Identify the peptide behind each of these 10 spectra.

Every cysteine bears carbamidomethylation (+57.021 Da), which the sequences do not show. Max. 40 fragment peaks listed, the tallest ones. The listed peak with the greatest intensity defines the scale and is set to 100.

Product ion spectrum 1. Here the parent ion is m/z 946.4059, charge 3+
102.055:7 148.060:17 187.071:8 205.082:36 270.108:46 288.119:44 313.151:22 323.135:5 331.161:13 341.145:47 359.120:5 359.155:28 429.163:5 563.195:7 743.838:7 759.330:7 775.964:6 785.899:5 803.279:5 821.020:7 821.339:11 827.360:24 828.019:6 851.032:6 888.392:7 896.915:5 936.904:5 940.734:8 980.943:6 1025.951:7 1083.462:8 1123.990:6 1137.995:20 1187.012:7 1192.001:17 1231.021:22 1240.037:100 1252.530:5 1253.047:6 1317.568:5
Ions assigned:
148.060 y_1 +E
205.082 y_2 +G
563.195 y_5 +DNE
1025.951 y_19 2+
1083.462 y_20 2+ +N[Deamidated]
1240.037 y_23 2+ +PSE
187.071 b_2 +EG
288.119 b_3 +T
359.155 b_4 +A
1231.021 y_23-H2O 2+
1317.568 y_25-NH3 2+
270.108 b_3-H2O
341.145 b_4-H2O
1187.012 b_23-NH3 2+
102.055 a_1
331.161 a_4
940.734 prec-NH3 3+
359.120 internal DNE
429.163 internal PSEN[Deamidated]
Proposed peptide: EGTAPSEN[Deamidated]GETKAEEAQKTESVDNEGE
Conf.: good

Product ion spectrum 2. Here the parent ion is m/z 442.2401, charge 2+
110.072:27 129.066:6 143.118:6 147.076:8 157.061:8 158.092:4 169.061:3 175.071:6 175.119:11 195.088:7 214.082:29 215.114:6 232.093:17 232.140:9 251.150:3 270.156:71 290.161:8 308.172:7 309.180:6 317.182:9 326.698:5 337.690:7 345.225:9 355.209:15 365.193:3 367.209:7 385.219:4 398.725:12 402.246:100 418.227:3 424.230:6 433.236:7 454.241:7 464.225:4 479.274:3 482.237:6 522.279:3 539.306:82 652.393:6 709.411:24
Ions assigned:
175.119 y_1 +R
232.140 y_2 +G
345.225 y_3 +L
402.246 y_4 +G
539.306 y_5 +H
270.156 y_5 2+
652.393 y_6 +L
326.698 y_6 2+
709.411 y_7 +G
355.209 y_7 2+
398.725 y_8 2+ +S
175.071 b_2 +SS
232.093 b_3 +G
482.237 b_5 +LH
158.092 y_1-NH3
215.114 y_2-NH3
385.219 y_4-NH3
522.279 y_5-NH3
157.061 b_2-H2O
214.082 b_3-H2O
464.225 b_5-H2O
147.076 a_2
454.241 a_5
433.236 prec-H2O 2+
195.088 internal HG
251.150 internal LH
308.172 internal GLH
365.193 internal GLHG
110.072 imm H
Proposed peptide: SSGLHGLGR
Conf.: firm

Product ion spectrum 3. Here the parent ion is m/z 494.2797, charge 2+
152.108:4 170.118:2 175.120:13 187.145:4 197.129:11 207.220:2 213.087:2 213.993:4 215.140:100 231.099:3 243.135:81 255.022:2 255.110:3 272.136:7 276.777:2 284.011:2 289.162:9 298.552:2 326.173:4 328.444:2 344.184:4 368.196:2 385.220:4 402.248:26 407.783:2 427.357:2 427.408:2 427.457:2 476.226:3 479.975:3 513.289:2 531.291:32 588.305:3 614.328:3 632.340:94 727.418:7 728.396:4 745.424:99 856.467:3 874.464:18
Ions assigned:
175.120 y_1 +R
289.162 y_2 +N
402.248 y_3 +L
531.291 y_4 +Q[Deamidated]
632.340 y_5 +T
745.424 y_6 +L
874.464 y_7 +E
243.135 b_2 +IE
272.136 y_2-NH3
385.220 y_3-NH3
614.328 y_5-H2O
727.418 y_6-H2O
728.396 y_6-NH3
215.140 a_2
213.087 internal TQ[Deamidated]-H2O
231.099 internal TQ[Deamidated]
326.173 internal ELT-H2O
344.184 internal ELT
Proposed peptide: IELTQ[Deamidated]LNR
Conf.: firm

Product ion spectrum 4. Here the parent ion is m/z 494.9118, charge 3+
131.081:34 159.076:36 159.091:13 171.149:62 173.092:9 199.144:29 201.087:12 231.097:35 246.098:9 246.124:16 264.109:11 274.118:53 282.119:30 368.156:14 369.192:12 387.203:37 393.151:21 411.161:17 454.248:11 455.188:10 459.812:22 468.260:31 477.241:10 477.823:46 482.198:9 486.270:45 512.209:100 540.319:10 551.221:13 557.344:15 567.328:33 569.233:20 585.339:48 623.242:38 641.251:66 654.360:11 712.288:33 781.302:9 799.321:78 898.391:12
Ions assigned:
231.097 y_2 +PD
368.156 y_3 +H
455.188 y_4 +S
512.209 y_5 +G
641.251 y_6 +E
712.288 y_7 +A
799.321 y_8 +S
898.391 y_9 +V
199.144 b_2 +VV
585.339 b_5 +SWL
623.242 y_6-H2O
454.248 b_4-H2O
567.328 b_5-H2O
171.149 a_2
557.344 a_5
131.081 internal SA-CO
159.076 internal SA
173.092 internal AE-CO
201.087 internal AE
246.124 internal SW-CO
264.109 internal GSH-H2O
274.118 internal SW
282.119 internal GSH
369.192 internal SWL-H2O
387.203 internal SWL
411.161 internal EGSH
486.270 internal VSWL
159.091 imm W
Proposed peptide: VVSWLVSAEGSHPD
Conf.: firm

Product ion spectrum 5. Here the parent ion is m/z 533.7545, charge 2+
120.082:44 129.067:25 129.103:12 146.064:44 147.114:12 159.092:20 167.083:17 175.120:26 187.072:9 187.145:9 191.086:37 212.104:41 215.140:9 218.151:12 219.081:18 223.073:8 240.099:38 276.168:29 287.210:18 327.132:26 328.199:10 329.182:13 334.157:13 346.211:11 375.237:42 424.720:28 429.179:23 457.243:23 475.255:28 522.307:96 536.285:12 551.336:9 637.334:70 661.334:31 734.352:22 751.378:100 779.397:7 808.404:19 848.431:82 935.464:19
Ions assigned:
175.120 y_1 +R
276.168 y_2 +T
375.237 y_3 +V
522.307 y_4 +F
637.334 y_5 +D
751.378 y_6 +N
848.431 y_7 +P
424.720 y_7 2+
935.464 y_8 +S
219.081 b_2 +MS
734.352 y_6-NH3
191.086 a_2
212.104 internal PN
327.132 internal PND
120.082 imm F
Proposed peptide: MSPNDFVTR
Conf.: firm

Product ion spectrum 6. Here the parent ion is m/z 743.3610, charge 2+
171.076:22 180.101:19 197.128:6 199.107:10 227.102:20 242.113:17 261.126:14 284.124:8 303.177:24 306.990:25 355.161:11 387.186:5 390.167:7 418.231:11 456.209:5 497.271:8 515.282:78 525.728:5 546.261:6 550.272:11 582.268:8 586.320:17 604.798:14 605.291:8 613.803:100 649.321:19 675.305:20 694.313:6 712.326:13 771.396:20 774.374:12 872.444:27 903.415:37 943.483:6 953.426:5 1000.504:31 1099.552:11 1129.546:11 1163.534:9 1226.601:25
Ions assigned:
418.231 y_4
515.282 y_5 +P
586.320 y_6 +A
771.396 y_8 +GQ
872.444 y_9 +T
943.483 y_10 +A
1000.504 y_11 +G
1129.546 y_12 +E
1226.601 y_13 +P
613.803 y_13 2+
649.321 y_14 2+ +A
497.271 y_5-H2O
604.798 y_13-H2O 2+
605.291 y_13-NH3 2+
171.076 b_2-H2O
242.113 b_3-H2O
953.426 b_11-H2O
199.107 internal PE-CO
227.102 internal PE
284.124 internal PEG
355.161 internal APEG
456.209 internal PEGAT
Proposed peptide: STAPEGATGQAPPSSK
Conf.: firm

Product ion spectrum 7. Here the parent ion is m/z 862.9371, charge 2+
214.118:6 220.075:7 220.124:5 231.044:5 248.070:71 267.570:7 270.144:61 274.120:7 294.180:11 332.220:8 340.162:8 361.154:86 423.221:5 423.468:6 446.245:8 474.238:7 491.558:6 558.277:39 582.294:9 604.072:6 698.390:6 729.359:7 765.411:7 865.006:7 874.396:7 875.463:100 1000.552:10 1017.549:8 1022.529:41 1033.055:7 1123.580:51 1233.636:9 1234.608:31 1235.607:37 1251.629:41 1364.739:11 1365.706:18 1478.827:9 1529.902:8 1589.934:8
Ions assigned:
294.180 y_2 +FK
423.221 y_3 +E
875.463 y_7
1022.529 y_8 +F
1123.580 y_9 +T
1251.629 y_10 +Q
248.070 b_2 +SC
361.154 b_3 +L
474.238 b_4 +I
1233.636 y_10-H2O
1234.608 y_10-NH3
220.075 a_2
446.245 a_4
274.120 internal CL
340.162 internal PNQ
729.359 internal PNQLEF
1235.607 y_10-NH3 isotope
Proposed peptide: SCLIQTFPNQLEFK
Conf.: firm

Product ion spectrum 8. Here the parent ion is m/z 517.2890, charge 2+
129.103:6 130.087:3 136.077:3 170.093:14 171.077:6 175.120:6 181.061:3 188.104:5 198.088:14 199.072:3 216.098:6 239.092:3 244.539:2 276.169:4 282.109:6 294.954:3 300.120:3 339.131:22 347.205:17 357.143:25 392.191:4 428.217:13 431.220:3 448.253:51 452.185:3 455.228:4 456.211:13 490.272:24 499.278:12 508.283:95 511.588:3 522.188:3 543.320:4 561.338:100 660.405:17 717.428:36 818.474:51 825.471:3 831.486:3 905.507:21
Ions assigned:
175.120 y_1 +R
276.169 y_2 +T
347.205 y_3 +A
448.253 y_4 +T
561.338 y_5 +L
660.405 y_6 +V
717.428 y_7 +G
818.474 y_8 +T
905.507 y_9 +S
216.098 b_2 +QS
198.088 b_2-H2O
199.072 b_2-NH3
300.120 b_3-NH3
357.143 b_4-NH3
455.228 b_5-H2O
456.211 b_5-NH3
188.104 a_2
508.283 prec-H2O 2+
Proposed peptide: QSTGVLTATR
Conf.: firm

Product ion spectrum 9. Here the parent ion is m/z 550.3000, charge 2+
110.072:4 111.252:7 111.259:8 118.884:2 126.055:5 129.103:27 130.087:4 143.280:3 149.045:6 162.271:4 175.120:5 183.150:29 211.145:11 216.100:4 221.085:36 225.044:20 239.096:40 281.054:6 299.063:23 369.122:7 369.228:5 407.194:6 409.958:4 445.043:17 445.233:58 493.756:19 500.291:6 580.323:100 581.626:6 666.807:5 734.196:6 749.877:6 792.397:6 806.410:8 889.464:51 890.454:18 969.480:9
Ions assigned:
175.120 y_1 +R
369.228 y_3 +PP
580.323 y_5 +PN
792.397 y_7 +PD
889.464 y_8 +P
445.233 y_8 2+
493.756 y_9 2+ +P
211.145 b_2 +LP
969.480 y_9-NH3
183.150 a_2
407.194 internal PPPD
Proposed peptide: LPPPDPNPPR
Conf.: firm

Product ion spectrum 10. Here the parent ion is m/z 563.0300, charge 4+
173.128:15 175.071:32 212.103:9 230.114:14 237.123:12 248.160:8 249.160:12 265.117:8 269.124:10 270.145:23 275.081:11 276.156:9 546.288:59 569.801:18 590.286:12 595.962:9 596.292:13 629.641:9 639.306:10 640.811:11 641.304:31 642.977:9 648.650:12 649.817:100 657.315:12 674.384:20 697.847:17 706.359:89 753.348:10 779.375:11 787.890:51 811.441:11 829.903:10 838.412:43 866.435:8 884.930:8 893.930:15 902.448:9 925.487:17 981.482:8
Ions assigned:
248.160 y_2 +TK
546.288 y_5 +PSN
674.384 y_6 +K
811.441 y_7 +H
925.487 y_8 +N
569.801 y_10 2+ +NV
649.817 y_11 2+ +C
706.359 y_12 2+ +I
787.890 y_13 2+ +Y
838.412 y_14 2+ +T
902.448 y_15 2+ +Q
981.482 y_17 2+ +GT
175.071 b_2 +SS
640.811 y_11-H2O 2+
641.304 y_11-NH3 2+
697.847 y_12-NH3 2+
829.903 y_14-NH3 2+
893.930 y_15-NH3 2+
270.145 b_3-H2O
657.315 b_7-H2O
212.103 internal TQ-H2O
230.114 internal TQ
237.123 internal TY-CO
265.117 internal TY
275.081 internal CN
Proposed peptide: SSLGTQTYICNVNHKPSNTK
Conf.: firm

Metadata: organism=Homo sapiens. Fragmentation: HCD.